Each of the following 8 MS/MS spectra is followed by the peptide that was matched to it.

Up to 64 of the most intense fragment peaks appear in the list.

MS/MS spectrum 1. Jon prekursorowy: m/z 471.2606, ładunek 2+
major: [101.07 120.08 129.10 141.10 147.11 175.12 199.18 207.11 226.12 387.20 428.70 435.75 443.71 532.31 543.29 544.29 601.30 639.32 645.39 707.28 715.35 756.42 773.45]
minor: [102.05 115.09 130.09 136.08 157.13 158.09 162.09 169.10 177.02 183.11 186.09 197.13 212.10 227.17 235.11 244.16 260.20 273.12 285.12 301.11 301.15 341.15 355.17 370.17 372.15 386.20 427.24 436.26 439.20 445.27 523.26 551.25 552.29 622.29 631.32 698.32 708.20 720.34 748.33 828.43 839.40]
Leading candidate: LINPNSQR 98%
Theoretical neutral mass: 940.5090 Da
Share of listed intensity explained: 28%
Protein match: 2',3'-cyclic-nucleotide 2'-phosphodiesterase/3'-nucleotidase (VC_2562, Q9KP17)
Observed mass: 940.507 Da
Annotation:
Q immonium	101.07
y1-NH3	158.09
y1	175.12
a2	199.18
b2	227.17
y5++	301.15
y5	601.30
y6-NH3	698.32
y6	715.35
y7	828.43

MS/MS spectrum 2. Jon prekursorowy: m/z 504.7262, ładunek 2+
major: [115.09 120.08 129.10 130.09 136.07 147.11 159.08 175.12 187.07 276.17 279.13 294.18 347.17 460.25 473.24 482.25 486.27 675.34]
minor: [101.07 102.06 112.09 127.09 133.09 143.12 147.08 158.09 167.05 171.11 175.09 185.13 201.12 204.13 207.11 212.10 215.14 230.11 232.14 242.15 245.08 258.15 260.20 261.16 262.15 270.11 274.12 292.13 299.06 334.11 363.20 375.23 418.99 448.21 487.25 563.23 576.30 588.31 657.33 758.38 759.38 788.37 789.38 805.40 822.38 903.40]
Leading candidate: DAM[Oxidation]SQLGDR 99%
Theoretical neutral mass: 1007.4342 Da
Share of listed intensity explained: 30%
Protein match: High frequency lysogenization protein HflD homolog (hflD, Q9KSX9)
Observed mass: 1007.438 Da
Annotation:
Q immonium	101.07
R-NH3 immonium	112.09
y1-NH3	158.09
a2	159.08
y1	175.12
b2	187.07
b3-CH4SO	270.11
b3	334.11
y3	347.17
y4	460.25
y5	588.31
y6-H2O	657.33
y6	675.34
y7-CH4SO	758.38
y7	822.38

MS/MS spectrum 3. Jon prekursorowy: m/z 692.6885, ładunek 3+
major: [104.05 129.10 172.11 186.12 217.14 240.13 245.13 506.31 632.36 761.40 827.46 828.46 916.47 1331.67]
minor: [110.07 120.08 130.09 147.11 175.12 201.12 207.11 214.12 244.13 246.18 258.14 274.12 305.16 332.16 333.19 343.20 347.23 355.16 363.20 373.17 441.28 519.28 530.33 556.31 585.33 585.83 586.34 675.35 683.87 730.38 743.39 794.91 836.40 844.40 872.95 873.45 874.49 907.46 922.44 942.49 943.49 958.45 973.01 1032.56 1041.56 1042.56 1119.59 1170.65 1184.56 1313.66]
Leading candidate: MLSGVEKPDSGTIELGDTVK 99%
Theoretical neutral mass: 2075.0456 Da
Share of listed intensity explained: 59%
Protein match: Energy-dependent translational throttle protein EttA (ettA, Q9KU31)
Observed mass: 2075.044 Da
Annotation:
M immonium	104.05
y1-H2O	129.10
y1-NH3	130.09
y1	147.11
LS internal	201.12
a2	217.14
EK-H2O internal	240.13
SGV internal	244.13
b2	245.13
y2	246.18
EK internal	258.14
b3	332.16
y3	347.23
SGVE internal	373.17
y5	519.28
y6	632.36
y14++	730.38
y7-H2O	743.39
y7	761.40
y15++	794.91
y17++	872.95
y17++ 13C	873.45
y8	874.49
y18-H2O++	907.46
y18++	916.47
y19++	973.01
y10	1032.56
y11	1119.59
b12-H2O	1184.56
y13-H2O	1313.66
y13	1331.67

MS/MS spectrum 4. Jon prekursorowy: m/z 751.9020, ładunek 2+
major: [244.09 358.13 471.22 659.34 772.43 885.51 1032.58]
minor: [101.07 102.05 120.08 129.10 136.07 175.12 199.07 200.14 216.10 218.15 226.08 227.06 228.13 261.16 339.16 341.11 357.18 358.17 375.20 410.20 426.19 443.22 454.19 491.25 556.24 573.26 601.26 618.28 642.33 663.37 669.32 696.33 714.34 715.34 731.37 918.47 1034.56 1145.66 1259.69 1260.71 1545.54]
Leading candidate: NENLFILPASQTR 99%
Theoretical neutral mass: 1501.7889 Da
Share of listed intensity explained: 88%
Protein match: Septum site-determining protein MinD (VC_1960, Q9KQN8)
Observed mass: 1501.789 Da
Annotation:
Q immonium	101.07
E immonium	102.05
F immonium	120.08
y1	175.12
NL-CO internal	200.14
a2	216.10
b2-H2O	226.08
b2-NH3	227.06
NL internal	228.13
b2	244.09
LF internal	261.16
ENL-H2O internal	339.16
b3-NH3	341.11
ENL internal	357.18
b3	358.13
NLF internal	375.20
a4	443.22
b4-NH3	454.19
b4	471.22
y4	491.25
b5-NH3	601.26
b5	618.28
y6	659.34
b6-NH3	714.34
b6	731.37
y7	772.43
y8	885.51
y9	1032.58
y10	1145.66
y11	1259.69

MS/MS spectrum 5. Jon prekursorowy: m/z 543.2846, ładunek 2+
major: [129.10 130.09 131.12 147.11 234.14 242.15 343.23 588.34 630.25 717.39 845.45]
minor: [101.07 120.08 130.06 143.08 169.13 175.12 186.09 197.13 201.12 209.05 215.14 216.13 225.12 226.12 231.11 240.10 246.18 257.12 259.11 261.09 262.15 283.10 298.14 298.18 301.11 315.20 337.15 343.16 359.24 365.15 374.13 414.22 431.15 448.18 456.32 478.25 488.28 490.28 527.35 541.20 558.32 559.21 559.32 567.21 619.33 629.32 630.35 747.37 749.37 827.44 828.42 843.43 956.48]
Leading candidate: [Gln->pyro-Glu]-QFDGQAIPVK 99%
Theoretical neutral mass: 1084.5553 Da
Share of listed intensity explained: 33%
Protein match: Dual-specificity RNA methyltransferase RlmN (rlmN, Q9KTX3)
Observed mass: 1084.555 Da
Annotation:
Q immonium	101.07
F immonium	120.08
y1-H2O	129.10
y1-NH3	130.09
y1	147.11
a2	231.11
y2	246.18
GQA internal	257.12
b2	259.11
DGQ internal	301.11
y3	343.23
b3	374.13
b4	431.15
FDGQ internal	448.18
y4	456.32
y5	527.35
b5-H2O	541.20
b5	559.21
b6	630.25

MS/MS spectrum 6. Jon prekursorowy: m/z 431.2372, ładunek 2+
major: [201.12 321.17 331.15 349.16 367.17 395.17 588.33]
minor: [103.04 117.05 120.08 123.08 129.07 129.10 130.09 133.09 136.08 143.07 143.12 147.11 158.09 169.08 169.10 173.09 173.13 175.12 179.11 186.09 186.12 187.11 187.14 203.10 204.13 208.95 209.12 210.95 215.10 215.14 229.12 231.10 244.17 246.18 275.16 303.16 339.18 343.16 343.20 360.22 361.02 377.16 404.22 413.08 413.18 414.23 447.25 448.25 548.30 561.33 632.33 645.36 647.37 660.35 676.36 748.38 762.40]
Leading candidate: VDVTSNVK 90%
Theoretical neutral mass: 860.4603 Da
Share of listed intensity explained: 14%
Protein match: Transmembrane regulatory protein ToxS (toxS, P24003)
Observed mass: 860.460 Da
Annotation:
y1-H2O	129.10
y1-NH3	130.09
y1	147.11
a2	187.11
b2	215.10
y2	246.18
y3-NH3	343.20
y3	360.22
y4	447.25
y5	548.30
y6	647.37
y7	762.40

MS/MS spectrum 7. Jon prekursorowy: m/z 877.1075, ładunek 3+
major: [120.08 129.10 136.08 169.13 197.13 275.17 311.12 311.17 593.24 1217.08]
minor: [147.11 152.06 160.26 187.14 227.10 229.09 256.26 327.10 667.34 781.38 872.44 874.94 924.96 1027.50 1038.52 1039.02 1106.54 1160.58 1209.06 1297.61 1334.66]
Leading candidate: PVNNENLTSVLDARPFELSEEQK 90%
Theoretical neutral mass: 2628.3031 Da
Share of listed intensity explained: 62%
Protein match: Acyl protein synthase/acyl-CoA reductase RfbN (VC_0251, Q9KV99)
Observed mass: 2628.301 Da
Annotation:
F immonium	120.08
y1-H2O	129.10
y1	147.11
a2	169.13
b2	197.13
NN internal	229.09
y2	275.17
b3	311.17
y11++	667.34
b7	781.38
y16++	924.96
y18++	1038.52
y18++ 13C	1039.02
y9	1106.54
y21++	1217.08

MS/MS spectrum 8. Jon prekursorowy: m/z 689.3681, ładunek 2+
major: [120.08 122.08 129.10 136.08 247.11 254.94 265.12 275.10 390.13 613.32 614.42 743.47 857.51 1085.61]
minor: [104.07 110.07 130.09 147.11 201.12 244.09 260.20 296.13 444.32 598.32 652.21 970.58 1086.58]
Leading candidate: EYDINEAVALLK 99%
Theoretical neutral mass: 1376.7187 Da
Share of listed intensity explained: 60%
Protein match: Large ribosomal subunit protein uL1 (rplA, Q9KV33)
Observed mass: 1376.722 Da
Annotation:
y1-H2O	129.10
y1-NH3	130.09
Y immonium	136.08
y1	147.11
NE internal	244.09
y2	260.20
a2	265.12
b2-H2O	275.10
b3-H2O	390.13
y4	444.32
y6	614.42
y7	743.47
y8	857.51
y9	970.58
y10	1085.61

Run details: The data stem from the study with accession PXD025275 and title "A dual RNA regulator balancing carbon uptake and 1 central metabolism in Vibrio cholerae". Species sampled: Vibrio cholerae O1 biovar El Tor str. N16961. Co-immunoprecipitation proteomics to identify proteins binding the small protein VcdP in Vibrio cholerae. Wild-type cells carrying an empty vector control or a SPA-tagged VcdP over-expression plasmid were pulled down with anti-FLAG antibody, in three replicates each. Sample conditions: material: cell lysate immunoprecipitate; genotype: wild type with SPA-tagged vcdP over-expression plasmid; treatment: anti-FLAG pull-down; medium: LB; time: mid-log phase. Proteins were cut into peptides with trypsin. Tandem mass spectra were obtained on Q Exactive Plus by means of HCD fragmentation.